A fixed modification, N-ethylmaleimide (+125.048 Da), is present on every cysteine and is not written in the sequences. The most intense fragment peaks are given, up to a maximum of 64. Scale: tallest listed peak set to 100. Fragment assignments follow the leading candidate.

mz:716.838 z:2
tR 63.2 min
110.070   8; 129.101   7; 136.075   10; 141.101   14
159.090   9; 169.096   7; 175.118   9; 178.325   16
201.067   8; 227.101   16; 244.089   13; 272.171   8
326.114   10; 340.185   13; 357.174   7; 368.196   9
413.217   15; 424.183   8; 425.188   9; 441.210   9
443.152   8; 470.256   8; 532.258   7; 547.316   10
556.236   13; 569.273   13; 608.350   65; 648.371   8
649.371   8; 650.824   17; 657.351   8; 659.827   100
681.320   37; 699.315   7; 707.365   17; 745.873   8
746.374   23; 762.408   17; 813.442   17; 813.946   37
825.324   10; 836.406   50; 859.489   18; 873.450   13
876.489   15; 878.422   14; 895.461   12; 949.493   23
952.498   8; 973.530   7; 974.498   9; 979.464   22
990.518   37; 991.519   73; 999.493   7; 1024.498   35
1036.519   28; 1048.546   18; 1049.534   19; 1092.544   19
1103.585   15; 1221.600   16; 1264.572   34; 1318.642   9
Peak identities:
175.118  y_1
272.171  y_2
608.350  y_6
836.406  y_7
949.493  y_8
1036.519  y_9
1264.572  y_10
681.320  y_11^2
169.096  b_2
825.324  b_6
141.101  a_2
What it could be:
1) APCSLCPPAAPR - 99%
PTMs: only the fixed ones
Calculated monoisotopic mass: 1431.6639 Da
Matched intensity: 25%
Observed mass: 1431.661 Da
Residues whose order the peaks leave open: P7-A10

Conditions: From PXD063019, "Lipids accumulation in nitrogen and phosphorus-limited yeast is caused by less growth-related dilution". The study covers Yarrowia lipolytica and Rhodotorula toruloides. Conditions of this sample: strain: IFO0880; material: cells; method: label-free data-dependent acquisition, Orbitrap Fusion Lumos. The protein sample was treated with trypsin for digestion. The technique used to fragment the peptides was HCD.